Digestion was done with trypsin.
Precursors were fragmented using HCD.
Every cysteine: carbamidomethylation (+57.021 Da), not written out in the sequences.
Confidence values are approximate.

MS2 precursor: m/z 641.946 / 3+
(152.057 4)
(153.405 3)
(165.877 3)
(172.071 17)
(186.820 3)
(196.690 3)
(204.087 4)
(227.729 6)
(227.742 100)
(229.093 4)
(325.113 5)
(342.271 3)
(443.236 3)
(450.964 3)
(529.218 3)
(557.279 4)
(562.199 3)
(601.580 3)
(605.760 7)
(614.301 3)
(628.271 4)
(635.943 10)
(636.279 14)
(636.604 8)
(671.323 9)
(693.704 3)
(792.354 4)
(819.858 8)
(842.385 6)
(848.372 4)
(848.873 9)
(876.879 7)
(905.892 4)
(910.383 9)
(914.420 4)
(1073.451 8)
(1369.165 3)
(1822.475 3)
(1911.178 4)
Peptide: NGGGGGGSGLHCAGNGGGGGGGPR
Estimated confidence: 90%
Not ruled out: none close
PTMs: only the fixed ones
Chemical formula: C72H114N32O29S
Explained intensity: 34%
Cleavages seen: 10 of 23
Measured neutral mass: 1922.816 Da
Assigned peaks:
- 172.071: b2
- 636.279: precursor-H2O+++ isotope
- 635.943: precursor-H2O+++
- 671.323: y9
- 1073.451: y13
- 819.858: y20++
- 605.760: y14++
- 876.879: y22++
- 842.385: y11
- 229.093: b3
- 848.372: y21++
- 557.279: y7
- 443.236: y5
- 614.301: y8